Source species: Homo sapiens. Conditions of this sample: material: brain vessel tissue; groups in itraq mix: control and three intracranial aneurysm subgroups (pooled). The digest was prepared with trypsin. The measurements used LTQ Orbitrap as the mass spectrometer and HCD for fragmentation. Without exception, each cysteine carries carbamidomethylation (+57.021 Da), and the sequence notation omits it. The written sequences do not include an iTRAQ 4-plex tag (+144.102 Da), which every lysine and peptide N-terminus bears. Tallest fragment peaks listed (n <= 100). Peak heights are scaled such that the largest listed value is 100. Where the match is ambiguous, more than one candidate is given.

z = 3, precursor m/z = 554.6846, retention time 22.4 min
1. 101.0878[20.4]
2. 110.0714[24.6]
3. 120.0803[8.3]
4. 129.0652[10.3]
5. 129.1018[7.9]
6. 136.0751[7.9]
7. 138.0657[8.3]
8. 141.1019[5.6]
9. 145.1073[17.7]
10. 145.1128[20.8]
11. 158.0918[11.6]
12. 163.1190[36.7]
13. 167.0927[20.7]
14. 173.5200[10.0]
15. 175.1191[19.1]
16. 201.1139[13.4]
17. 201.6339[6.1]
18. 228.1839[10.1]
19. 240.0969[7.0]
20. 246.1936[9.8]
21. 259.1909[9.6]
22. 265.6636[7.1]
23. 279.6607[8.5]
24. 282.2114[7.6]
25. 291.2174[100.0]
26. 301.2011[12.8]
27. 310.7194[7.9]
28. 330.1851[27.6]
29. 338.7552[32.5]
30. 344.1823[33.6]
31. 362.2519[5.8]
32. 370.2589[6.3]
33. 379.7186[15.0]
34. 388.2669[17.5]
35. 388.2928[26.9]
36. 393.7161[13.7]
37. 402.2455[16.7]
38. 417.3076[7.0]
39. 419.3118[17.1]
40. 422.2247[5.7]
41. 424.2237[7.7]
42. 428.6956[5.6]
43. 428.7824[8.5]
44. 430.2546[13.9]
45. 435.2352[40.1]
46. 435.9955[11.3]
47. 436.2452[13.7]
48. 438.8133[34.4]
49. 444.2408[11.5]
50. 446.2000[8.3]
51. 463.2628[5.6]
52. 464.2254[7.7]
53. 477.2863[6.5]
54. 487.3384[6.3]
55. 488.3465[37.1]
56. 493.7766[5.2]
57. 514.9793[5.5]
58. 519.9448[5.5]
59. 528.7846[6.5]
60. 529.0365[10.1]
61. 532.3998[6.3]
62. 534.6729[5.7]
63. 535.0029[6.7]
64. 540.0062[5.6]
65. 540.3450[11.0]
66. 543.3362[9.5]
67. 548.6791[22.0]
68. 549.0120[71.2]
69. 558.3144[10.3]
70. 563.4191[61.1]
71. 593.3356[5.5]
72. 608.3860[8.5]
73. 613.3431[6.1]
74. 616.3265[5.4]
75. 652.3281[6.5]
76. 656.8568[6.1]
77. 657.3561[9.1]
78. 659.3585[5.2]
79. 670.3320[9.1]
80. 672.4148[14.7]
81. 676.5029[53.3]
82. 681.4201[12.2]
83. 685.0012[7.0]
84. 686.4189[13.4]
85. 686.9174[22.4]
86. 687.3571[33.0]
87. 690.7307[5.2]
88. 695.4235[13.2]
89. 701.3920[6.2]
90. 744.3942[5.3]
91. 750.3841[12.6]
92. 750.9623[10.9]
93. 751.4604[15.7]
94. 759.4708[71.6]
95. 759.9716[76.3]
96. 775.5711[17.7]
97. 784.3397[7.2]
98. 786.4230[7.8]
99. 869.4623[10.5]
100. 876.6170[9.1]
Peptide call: REQEVTVLKK
Estimated probability: 90%
Chemical formula: C65[13C]9H132N19[15N]3O20 | Monoisotopic mass: 1661.0201 Da | Precursor error: +7.1 ppm | Explained intensity: 47% | Bonds covered: 9 of 9 | Protein's organism: Homo sapiens | Neutral mass: 1661.032 Da
Assigned peaks:
291.2174  y1
549.0120  precursor-17^3
563.4191  y2
676.5029  y3
435.2352  b6-18^2
488.3465  y6^2
438.8133  y5^2
344.1823  b4^2
687.3571  b4
338.7552  y3^2
388.2928  y4^2
686.9174  b9^2 M+1
548.6791  precursor-18^3
775.5711  y4
672.4148  y9-18^2
430.2546  b2
393.7161  b5^2
686.4189  b9^2
681.4201  y9^2
444.2408  b6^2
869.4623  b6-18
558.3144  b3
670.3320  b4-17
876.6170  y5
279.6607  b3^2
608.3860  y8-17^2
786.4230  b5
282.2114  y2^2
493.7766  b7^2
659.3585  a4